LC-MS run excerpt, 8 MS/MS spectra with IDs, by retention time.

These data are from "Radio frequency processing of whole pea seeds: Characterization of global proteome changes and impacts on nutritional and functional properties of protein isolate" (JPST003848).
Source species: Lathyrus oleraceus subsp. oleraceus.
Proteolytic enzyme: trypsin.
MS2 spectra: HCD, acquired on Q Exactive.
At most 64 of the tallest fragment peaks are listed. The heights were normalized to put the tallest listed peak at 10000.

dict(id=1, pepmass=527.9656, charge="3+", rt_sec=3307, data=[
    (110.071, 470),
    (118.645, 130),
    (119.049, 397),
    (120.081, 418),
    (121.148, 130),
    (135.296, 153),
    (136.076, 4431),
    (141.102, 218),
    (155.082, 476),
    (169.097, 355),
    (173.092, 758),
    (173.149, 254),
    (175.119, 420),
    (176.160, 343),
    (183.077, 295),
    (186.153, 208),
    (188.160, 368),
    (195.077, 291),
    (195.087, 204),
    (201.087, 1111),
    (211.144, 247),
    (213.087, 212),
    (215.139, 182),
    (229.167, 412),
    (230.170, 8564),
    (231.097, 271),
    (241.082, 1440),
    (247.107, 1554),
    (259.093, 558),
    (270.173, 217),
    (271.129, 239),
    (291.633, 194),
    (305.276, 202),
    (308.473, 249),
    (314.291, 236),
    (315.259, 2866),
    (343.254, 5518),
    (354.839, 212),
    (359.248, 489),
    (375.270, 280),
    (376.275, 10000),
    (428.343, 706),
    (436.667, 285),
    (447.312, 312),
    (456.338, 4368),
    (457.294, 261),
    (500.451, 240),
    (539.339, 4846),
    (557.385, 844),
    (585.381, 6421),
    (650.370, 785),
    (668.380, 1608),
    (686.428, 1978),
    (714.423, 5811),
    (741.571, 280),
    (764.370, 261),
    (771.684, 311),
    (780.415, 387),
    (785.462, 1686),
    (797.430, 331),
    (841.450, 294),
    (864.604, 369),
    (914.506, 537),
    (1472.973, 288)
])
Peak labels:
376.275  y1
539.339  y2
270.173  y2++
668.380  y3
797.430  y4
343.254  b1
456.338  b2
585.381  b3
714.423  b4
785.462  b5
914.506  b6
359.248  y1-NH3
650.370  y3-H2O
315.259  a1
428.343  a2
557.385  a3
686.428  a4
173.092  internal-EA-CO
183.077  internal-EA-H2O
201.087  internal-EA
231.097  internal-EE-CO
241.082  internal-EE-H2O
259.093  internal-EE
136.076  immonium Y
230.170  tag ion
Peptide matches: {"(+229.16)-ILEEAEEYK(+229.16)": 0.95}
Monoisotopic mass: 1580.8703 Da

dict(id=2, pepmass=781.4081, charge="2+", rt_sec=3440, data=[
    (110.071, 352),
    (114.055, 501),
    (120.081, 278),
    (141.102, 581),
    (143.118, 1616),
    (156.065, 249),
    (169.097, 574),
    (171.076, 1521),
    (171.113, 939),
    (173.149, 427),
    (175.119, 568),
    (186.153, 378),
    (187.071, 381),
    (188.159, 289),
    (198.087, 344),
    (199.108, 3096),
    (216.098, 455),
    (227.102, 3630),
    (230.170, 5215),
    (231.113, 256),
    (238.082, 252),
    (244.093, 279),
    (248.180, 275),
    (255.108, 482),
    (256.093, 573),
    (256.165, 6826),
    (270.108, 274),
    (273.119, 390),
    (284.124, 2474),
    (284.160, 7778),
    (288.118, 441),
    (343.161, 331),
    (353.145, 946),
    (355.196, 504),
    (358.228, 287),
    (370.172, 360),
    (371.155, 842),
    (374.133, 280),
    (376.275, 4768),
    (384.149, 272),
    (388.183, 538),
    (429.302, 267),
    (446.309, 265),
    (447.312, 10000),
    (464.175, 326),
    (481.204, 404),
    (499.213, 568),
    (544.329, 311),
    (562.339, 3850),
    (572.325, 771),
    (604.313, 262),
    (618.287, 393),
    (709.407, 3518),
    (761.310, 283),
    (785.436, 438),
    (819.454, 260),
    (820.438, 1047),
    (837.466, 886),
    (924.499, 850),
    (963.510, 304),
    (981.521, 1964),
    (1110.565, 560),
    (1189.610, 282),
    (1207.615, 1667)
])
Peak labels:
376.275  y1
447.312  y2
562.339  y3
709.407  y4
837.466  y5
924.499  y6
981.521  y7
1110.565  y8
1207.615  y9
604.313  y9++
114.055  b1
171.076  b2
284.160  b3
355.196  b4
429.302  y2-H2O
544.329  y3-H2O
819.454  y5-H2O
820.438  y5-NH3
963.510  y7-H2O
1189.610  y9-H2O
256.165  a3
141.102  internal-AP-CO
143.118  internal-GL-CO
169.097  internal-AP
171.113  internal-GL
187.071  internal-EG
198.087  internal-SQ-H2O
199.108  internal-PE-CO
216.098  internal-SQ
227.102  internal-PE
255.108  internal-GSQ-H2O
273.119  internal-GSQ
284.124  internal-PEG
371.155  internal-PEGS
499.213  internal-PEGSQ
120.081  immonium F
230.170  tag ion
Peptide matches: {"(+42.01)-AGLAPEGSQFDAK(+229.16)": 0.99}
Monoisotopic mass: 1560.7987 Da | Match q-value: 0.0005 | Species: Pisum sativum

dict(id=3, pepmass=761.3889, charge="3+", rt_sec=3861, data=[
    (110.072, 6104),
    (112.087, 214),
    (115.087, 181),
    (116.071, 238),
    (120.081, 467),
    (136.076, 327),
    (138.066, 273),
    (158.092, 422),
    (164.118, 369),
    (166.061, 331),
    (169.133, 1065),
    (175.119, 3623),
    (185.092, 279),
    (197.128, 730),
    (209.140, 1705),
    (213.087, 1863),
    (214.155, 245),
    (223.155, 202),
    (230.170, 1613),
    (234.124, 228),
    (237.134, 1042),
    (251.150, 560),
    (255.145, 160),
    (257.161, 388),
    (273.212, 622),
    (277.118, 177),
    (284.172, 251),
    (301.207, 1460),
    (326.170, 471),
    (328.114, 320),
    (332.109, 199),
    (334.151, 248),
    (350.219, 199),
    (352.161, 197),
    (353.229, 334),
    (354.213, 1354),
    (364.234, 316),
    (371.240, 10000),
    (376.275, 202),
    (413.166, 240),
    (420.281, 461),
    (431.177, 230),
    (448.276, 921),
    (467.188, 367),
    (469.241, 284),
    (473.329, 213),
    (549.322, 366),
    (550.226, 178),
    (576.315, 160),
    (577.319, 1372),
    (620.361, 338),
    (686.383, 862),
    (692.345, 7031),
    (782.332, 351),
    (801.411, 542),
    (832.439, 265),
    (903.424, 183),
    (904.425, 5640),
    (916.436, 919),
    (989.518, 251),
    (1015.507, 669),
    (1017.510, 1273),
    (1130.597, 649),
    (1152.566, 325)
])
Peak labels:
175.119  y1
371.240  y3
686.383  y6
801.411  y7
916.436  y8
1015.507  y9
1152.566  y10
301.207  b1
448.276  b2
577.319  b3
692.345  b4
904.425  b6
1017.510  b7
1130.597  b8
158.092  y1-NH3
257.161  y2-NH3
353.229  y3-H2O
354.213  y3-NH3
469.241  y4-NH3
273.212  a1
420.281  a2
549.322  a3
989.518  a7
169.133  internal-PV-CO
185.092  internal-DP-CO
197.128  internal-PV
209.140  internal-HV-CO
213.087  internal-DP
223.155  internal-IH-CO
237.134  internal-HV
251.150  internal-IH
277.118  internal-FE
326.170  internal-PDI
328.114  internal-DPD
332.109  internal-DDT
350.219  internal-IHV
352.161  internal-HVD
364.234  internal-IIH
431.177  internal-VDDT
467.188  internal-HVDD
576.315  internal-PDIIH
110.072  immonium H
112.087  immonium R-NH3
120.081  immonium F
230.170  tag ion
Peptide matches: {"(+229.16)-AFEDPDIIHVDDTVDPVR": 0.99}
Monoisotopic mass: 2281.1429 Da | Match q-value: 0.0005 | Species: Pisum sativum

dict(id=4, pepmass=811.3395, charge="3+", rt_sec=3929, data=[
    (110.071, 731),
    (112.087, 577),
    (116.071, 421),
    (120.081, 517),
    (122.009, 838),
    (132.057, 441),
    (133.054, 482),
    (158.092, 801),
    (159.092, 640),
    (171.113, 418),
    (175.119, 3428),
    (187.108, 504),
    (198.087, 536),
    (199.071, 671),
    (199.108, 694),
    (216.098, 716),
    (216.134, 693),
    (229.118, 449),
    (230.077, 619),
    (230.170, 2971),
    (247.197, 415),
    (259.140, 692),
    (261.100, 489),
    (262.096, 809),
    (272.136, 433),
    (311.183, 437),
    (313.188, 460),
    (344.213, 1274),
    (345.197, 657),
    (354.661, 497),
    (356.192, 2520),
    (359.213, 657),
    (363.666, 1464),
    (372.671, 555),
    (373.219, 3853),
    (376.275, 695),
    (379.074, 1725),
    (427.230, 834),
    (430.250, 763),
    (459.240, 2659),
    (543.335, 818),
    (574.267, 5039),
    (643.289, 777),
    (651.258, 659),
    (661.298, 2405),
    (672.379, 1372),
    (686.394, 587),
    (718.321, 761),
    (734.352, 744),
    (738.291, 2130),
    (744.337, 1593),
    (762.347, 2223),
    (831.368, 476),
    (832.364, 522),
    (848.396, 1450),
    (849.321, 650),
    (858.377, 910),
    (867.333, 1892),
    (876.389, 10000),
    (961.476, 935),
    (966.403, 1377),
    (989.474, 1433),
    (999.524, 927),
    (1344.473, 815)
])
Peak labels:
175.119  y1
373.219  y3
651.258  y5
738.291  y6
867.333  y7
966.403  y8
1344.473  y11
344.213  b1
459.240  b2
574.267  b3
661.298  b4
762.347  b5
876.389  b6
989.474  b7
158.092  y1-NH3
259.140  y2-NH3
356.192  y3-NH3
849.321  y7-H2O
643.289  b4-H2O
744.337  b5-H2O
858.377  b6-H2O
734.352  a5
848.396  a6
961.476  a7
171.113  internal-PT-CO
198.087  internal-TN-H2O
199.108  internal-PT
216.098  internal-TN
229.118  internal-VE
230.077  internal-ND
379.074  internal-C[+45.9877]ND
112.087  immonium R-NH3
230.170  tag ion
Peptide matches: {"[+229.1629]-NDDSTNIVC[+45.9877]NDVESC[+45.9877]EPTR": 0.90}
Species: Pisum sativum

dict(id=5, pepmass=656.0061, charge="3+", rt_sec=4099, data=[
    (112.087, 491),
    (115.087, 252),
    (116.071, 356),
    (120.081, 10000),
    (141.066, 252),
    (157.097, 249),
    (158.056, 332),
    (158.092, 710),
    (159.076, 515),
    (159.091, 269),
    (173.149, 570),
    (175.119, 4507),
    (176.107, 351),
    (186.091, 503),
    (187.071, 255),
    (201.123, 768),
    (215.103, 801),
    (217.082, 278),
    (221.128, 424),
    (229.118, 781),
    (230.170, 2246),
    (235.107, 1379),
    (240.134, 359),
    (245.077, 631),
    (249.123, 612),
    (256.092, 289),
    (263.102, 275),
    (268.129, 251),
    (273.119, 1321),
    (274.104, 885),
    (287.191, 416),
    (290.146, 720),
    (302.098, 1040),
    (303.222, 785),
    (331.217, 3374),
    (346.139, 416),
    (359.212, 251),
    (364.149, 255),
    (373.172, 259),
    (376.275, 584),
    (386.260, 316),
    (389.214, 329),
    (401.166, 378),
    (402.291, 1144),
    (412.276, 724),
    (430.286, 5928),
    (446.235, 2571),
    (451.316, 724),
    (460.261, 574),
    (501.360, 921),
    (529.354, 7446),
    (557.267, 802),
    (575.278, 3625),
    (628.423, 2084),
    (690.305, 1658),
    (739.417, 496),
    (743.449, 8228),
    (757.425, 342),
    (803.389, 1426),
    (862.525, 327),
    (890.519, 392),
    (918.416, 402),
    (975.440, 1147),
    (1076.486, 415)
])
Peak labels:
175.119  y1
290.146  y2
389.214  y3
446.235  y4
575.278  y5
690.305  y6
803.389  y7
918.416  y8
975.440  y9
1076.486  y10
331.217  b1
430.286  b2
529.354  b3
628.423  b4
743.449  b5
890.519  b6
158.092  y1-NH3
273.119  y2-NH3
557.267  y5-H2O
412.276  b2-H2O
303.222  a1
402.291  a2
501.360  a3
862.525  a6
141.066  internal-TG-H2O
157.097  internal-GV
159.076  internal-TG
187.071  internal-EG
201.123  internal-DL-CO
215.103  internal-VD
217.082  internal-DE-CO
221.128  internal-FT-CO
229.118  internal-DL
235.107  internal-DF-CO
245.077  internal-DE
249.123  internal-FT
256.092  internal-TGD-H2O
263.102  internal-DF
274.104  internal-TGD
302.098  internal-DEG
346.139  internal-DFT-H2O
364.149  internal-DFT
401.166  internal-GDLD
112.087  immonium R-NH3
120.081  immonium F
230.170  tag ion
Peptide matches: {"(+229.16)-TVVVDFTGDLDEGVDR": 0.99}
Monoisotopic mass: 1964.9894 Da | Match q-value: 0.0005 | Species: Pisum sativum

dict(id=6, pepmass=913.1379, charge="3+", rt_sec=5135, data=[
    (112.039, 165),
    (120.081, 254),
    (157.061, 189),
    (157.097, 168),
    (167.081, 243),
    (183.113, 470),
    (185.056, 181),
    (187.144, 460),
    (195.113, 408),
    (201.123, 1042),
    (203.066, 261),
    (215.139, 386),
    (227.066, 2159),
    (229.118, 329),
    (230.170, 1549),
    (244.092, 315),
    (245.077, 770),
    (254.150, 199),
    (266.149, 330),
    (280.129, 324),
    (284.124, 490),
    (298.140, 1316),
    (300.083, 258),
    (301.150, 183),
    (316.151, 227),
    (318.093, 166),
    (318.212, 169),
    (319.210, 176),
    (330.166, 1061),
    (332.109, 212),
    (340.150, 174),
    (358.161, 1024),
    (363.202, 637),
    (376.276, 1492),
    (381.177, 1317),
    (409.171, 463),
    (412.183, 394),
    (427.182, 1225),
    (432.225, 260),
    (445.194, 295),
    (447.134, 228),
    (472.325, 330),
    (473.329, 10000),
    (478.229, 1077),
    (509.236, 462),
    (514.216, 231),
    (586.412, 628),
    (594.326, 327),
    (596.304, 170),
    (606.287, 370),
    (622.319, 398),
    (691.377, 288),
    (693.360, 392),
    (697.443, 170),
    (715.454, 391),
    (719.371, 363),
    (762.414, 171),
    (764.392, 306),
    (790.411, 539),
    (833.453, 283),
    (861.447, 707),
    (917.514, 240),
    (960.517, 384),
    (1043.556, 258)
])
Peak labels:
376.276  y1
473.329  y2
586.412  y3
715.454  y4
917.514  y6
245.077  b2
358.161  b3
445.194  b4
697.443  y4-H2O
227.066  b2-H2O
340.150  b3-H2O
427.182  b4-H2O
514.216  b5-H2O
330.166  a3
183.113  internal-LS-H2O
185.056  internal-DS-H2O
187.144  internal-TL-CO
195.113  internal-PP
201.123  internal-LS
203.066  internal-DS
215.139  internal-TL
229.118  internal-DL
244.092  internal-DQ
266.149  internal-PPA
284.124  internal-PAD
298.140  internal-DLS-H2O
300.083  internal-DSD-H2O
316.151  internal-DLS
318.093  internal-DSD
332.109  internal-SDE
363.202  internal-PPPA
381.177  internal-PPAD
412.183  internal-PADQ
447.134  internal-DSDE
478.229  internal-PPPAD
509.236  internal-PPADQ
596.304  internal-PADQLA
606.287  internal-PPPADQ
622.319  internal-PPADQL
230.170  tag ion
Peptide matches: {"(+42.01)-SDLSSPPPADQLAAVTLDSDEIPK(+229.16)": 0.90}
Monoisotopic mass: 2736.3908 Da | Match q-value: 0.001 | Species: Pisum sativum

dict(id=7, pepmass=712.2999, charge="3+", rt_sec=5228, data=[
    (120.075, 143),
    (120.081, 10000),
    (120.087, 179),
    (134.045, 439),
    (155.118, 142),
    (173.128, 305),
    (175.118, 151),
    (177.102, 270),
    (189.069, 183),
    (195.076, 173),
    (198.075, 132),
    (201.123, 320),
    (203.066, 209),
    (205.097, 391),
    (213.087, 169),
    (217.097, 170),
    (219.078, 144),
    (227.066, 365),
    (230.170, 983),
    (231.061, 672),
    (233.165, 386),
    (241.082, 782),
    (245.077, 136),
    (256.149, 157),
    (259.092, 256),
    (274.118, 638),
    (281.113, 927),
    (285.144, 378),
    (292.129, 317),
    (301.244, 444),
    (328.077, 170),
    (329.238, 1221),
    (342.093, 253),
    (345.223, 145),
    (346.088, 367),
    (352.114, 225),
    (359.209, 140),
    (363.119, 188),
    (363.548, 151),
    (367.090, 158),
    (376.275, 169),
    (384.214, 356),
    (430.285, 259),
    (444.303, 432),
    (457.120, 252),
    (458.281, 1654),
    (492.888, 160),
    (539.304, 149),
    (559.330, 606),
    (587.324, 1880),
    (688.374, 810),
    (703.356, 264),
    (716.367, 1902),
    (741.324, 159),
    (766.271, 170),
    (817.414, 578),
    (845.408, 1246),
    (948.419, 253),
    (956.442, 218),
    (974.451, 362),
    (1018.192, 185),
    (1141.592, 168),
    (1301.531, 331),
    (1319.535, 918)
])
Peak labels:
134.045  y1
281.113  y2
329.238  b1
458.281  b2
587.324  b3
716.367  b4
845.408  b5
974.451  b6
1319.535  b9
956.442  b6-H2O
1301.531  b9-H2O
301.244  a1
430.285  a2
559.330  a3
688.374  a4
817.414  a5
173.128  internal-SL-CO
177.102  internal-GF-CO
189.069  internal-MG
201.123  internal-SL
203.066  internal-DD-CO
205.097  internal-GF
227.066  internal-ED-H2O
231.061  internal-DD
241.082  internal-EE-H2O
245.077  internal-ED
259.092  internal-EE
274.118  internal-GFS-H2O
292.129  internal-GFS
346.088  internal-DDD
120.081  immonium F
230.170  tag ion
Peptide matches: {"(+229.16)-VEEEEEDDDMGFSLFD": 0.99}
Monoisotopic mass: 2133.8775 Da | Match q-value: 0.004 | Species: Pisum sativum

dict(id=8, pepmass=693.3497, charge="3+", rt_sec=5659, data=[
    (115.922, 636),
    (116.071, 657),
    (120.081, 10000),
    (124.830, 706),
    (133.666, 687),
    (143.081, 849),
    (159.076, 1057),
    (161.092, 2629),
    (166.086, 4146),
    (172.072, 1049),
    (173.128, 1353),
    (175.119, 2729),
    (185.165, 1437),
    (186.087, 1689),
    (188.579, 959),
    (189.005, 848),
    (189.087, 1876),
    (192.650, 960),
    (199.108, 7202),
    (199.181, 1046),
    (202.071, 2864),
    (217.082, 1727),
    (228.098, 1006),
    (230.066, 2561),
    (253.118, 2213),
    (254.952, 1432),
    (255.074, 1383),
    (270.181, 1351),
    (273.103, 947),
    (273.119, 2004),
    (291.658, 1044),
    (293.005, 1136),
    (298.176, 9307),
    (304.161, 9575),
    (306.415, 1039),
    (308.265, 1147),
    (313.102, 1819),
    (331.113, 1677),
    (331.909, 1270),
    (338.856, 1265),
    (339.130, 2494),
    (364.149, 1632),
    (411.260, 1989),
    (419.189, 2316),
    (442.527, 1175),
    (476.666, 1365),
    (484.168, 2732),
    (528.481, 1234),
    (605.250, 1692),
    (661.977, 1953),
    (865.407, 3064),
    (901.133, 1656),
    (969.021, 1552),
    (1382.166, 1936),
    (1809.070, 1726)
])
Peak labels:
175.119  y1
304.161  y2
419.189  y3
605.250  y5
865.407  y7
199.108  b2
298.176  b3
411.260  b4
270.181  a3
159.076  internal-GT
189.087  internal-TD-CO
217.082  internal-TD
364.149  internal-TDF
120.081  immonium F
Peptide matches: {"(+42.01)-GVVIIDGTTVTDFIADDER": 0.90}
Monoisotopic mass: 2077.0215 Da | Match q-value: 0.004 | Species: Pisum sativum